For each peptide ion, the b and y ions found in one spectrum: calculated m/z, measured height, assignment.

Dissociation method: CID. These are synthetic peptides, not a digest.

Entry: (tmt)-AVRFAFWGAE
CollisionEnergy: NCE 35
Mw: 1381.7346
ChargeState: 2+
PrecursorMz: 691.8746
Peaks
219.098 [20] (y2),
301.207 [60] (b1),
387.745 [20] (b5²⁺),
400.276 [40] (b2),
461.279 [110] (b6²⁺),
462.198 [60] (y4),
492.240 [10] (y8²⁺),
554.319 [300] (b7²⁺),
556.377 [60] (b3),
582.829 [440] (b8²⁺),
609.267 [140] (y5),
618.348 [1000] (b9²⁺),
680.304 [40] (y6),
703.445 [20] (b4),
774.482 [70] (b5),
827.372 [10] (y7),
921.551 [170] (b6),
983.473 [50] (y8),
1082.542 [60] (y9),
1107.630 [80] (b7),
1164.652 [50] (b8),
1235.689 [30] (b9)

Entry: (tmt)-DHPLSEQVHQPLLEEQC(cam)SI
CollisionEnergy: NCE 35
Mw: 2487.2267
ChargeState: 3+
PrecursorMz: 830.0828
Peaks
345.197 [60] (b1),
346.700 [20] (b4²⁺),
379.165 [100] (y3),
454.737 [30] (b6²⁺),
482.256 [90] (b2),
507.223 [60] (y4),
518.767 [70] (b7²⁺),
568.301 [50] (b8²⁺),
636.266 [50] (y5),
636.830 [100] (b9²⁺),
692.393 [50] (b4),
700.860 [520] (b10²⁺),
726.861 [410] (y12²⁺),
749.386 [50] (b11²⁺),
765.308 [140] (y6),
779.425 [40] (b5),
790.891 [30] (y13²⁺),
805.928 [640] (b12²⁺),
862.470 [890] (b13²⁺),
878.392 [70] (y7),
898.928 [20] (y15²⁺),
908.468 [20] (b6),
926.991 [910] (b14²⁺),
991.477 [760] (y8),
1003.996 [90] (y17²⁺),
1036.526 [10] (b7),
1055.542 [1000] (b16²⁺),
1072.526 [20] (y18²⁺),
1088.529 [100] (y9),
1135.594 [220] (b8),
1216.588 [20] (y10),
1272.653 [20] (b9),
1353.647 [20] (y11),
1400.712 [30] (b10),
1452.715 [10] (y12)

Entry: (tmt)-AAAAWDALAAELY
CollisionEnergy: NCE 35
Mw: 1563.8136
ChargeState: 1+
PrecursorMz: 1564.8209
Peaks
443.282 [40] (b3),
514.319 [120] (b4),
700.398 [120] (b5),
815.425 [800] (b6),
886.462 [540] (b7),
999.546 [700] (b8),
1070.583 [800] (b9),
1141.620 [580] (b10),
1270.663 [1000] (b11),
1383.747 [710] (b12)

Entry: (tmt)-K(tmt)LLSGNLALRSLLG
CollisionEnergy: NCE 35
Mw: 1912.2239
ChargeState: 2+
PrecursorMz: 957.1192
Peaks
545.341 [50] (y5),
587.428 [480] (b1),
592.892 [220] (b7²⁺),
628.411 [240] (b8²⁺),
658.425 [50] (y6),
663.909 [640] (y13²⁺),
684.953 [200] (b9²⁺),
700.512 [220] (b2),
729.462 [70] (y7),
763.003 [350] (b10²⁺),
806.519 [250] (b11²⁺),
813.596 [190] (b3),
842.546 [80] (y8),
863.061 [520] (b12²⁺),
900.628 [170] (b4),
919.603 [1000] (b13²⁺),
1013.610 [110] (y10),
1071.693 [110] (b6),
1100.642 [230] (y11),
1184.777 [100] (b7),
1213.726 [170] (y12),
1255.814 [110] (b8),
1326.810 [850] (y13),
1368.898 [70] (b9)

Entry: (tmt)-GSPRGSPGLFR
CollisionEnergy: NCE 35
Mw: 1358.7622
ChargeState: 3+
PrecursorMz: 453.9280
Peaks
175.119 [239] (y1),
287.192 [70] (b1),
295.176 [324] (y5²⁺),
314.192 [352] (b4²⁺),
322.187 [56] (y2),
338.692 [28] (y6²⁺),
342.703 [70] (b5²⁺),
367.203 [14] (y7²⁺),
374.224 [324] (b2),
386.219 [169] (b6²⁺),
434.746 [70] (b7²⁺),
435.271 [56] (y3),
463.256 [310] (b8²⁺),
471.276 [42] (b3),
492.293 [239] (y4),
493.780 [99] (y9²⁺),
519.798 [704] (b9²⁺),
537.296 [42] (y10²⁺),
589.346 [549] (y5),
593.333 [1000] (b10²⁺),
676.378 [70] (y6),
733.399 [296] (y7),
925.505 [28] (b8),
1038.589 [42] (b9)

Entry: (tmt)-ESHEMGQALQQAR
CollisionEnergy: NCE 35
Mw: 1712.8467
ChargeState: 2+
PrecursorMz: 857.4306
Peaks
359.213 [320] (b1),
374.215 [70] (y3),
446.245 [270] (b2),
450.708 [30] (b6²⁺),
502.273 [180] (y4),
514.737 [180] (b7²⁺),
550.256 [320] (b8²⁺),
566.282 [20] (y10²⁺),
583.304 [370] (b3),
606.798 [80] (b9²⁺),
615.357 [230] (y5),
634.812 [60] (y11²⁺),
670.827 [190] (b10²⁺),
678.328 [130] (y12²⁺),
686.394 [280] (y6),
712.346 [780] (b4),
734.856 [120] (b11²⁺),
770.375 [120] (b12²⁺),
814.453 [150] (y7),
843.387 [310] (b5),
871.474 [600] (y8),
900.408 [150] (b6),
1002.515 [1000] (y9),
1028.467 [330] (b7),
1099.504 [260] (b8),
1131.557 [590] (y10),
1212.588 [320] (b9),
1268.616 [370] (y11),
1340.647 [150] (b10),
1355.648 [600] (y12),
1468.705 [110] (b11),
1539.742 [230] (b12)

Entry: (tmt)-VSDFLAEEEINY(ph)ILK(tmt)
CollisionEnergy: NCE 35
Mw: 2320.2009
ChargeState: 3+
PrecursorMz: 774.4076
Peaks
329.239 [43] (b1),
376.276 [1000] (y1),
416.271 [43] (b2),
423.240 [21] (y4²⁺),
480.262 [106] (y5²⁺),
489.360 [553] (y2),
531.298 [85] (b3),
536.804 [149] (y6²⁺),
601.325 [85] (y7²⁺),
602.444 [447] (y3),
665.846 [128] (y8²⁺),
678.366 [128] (b4),
730.368 [447] (y9²⁺),
765.886 [638] (y10²⁺),
791.450 [128] (b5),
822.428 [43] (y11²⁺),
845.474 [192] (y4),
862.487 [213] (b6),
895.963 [21] (y12²⁺),
953.476 [64] (y13²⁺),
959.516 [255] (y5),
991.530 [149] (b7),
1072.600 [43] (y6),
1120.572 [64] (b8),
1249.615 [106] (b9),
1362.699 [106] (b10)

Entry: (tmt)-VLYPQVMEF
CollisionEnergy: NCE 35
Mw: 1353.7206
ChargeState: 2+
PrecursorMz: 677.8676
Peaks
295.129 [100] (y2),
329.239 [50] (b1),
426.169 [250] (y3),
442.323 [125] (b2),
525.238 [75] (y4),
605.386 [1000] (b3),
653.296 [50] (y5),
750.349 [600] (y6),
830.497 [275] (b5),
913.412 [100] (y7),
929.566 [775] (b6),
1026.496 [25] (y8),
1060.606 [475] (b7),
1189.649 [25] (b8)

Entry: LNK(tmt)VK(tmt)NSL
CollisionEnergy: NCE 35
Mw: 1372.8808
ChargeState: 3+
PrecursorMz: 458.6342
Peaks
219.134 [70] (y2),
228.134 [60] (b2),
293.200 [240] (b3²⁺),
333.177 [110] (y3),
342.734 [80] (b4²⁺),
345.721 [40] (y4²⁺),
395.255 [70] (y5²⁺),
521.363 [1000] (b5²⁺),
573.884 [280] (y6²⁺),
578.384 [410] (b6²⁺),
585.392 [150] (b3),
621.900 [80] (b7²⁺),
630.906 [90] (y7²⁺),
690.435 [180] (y4),
789.503 [30] (y5)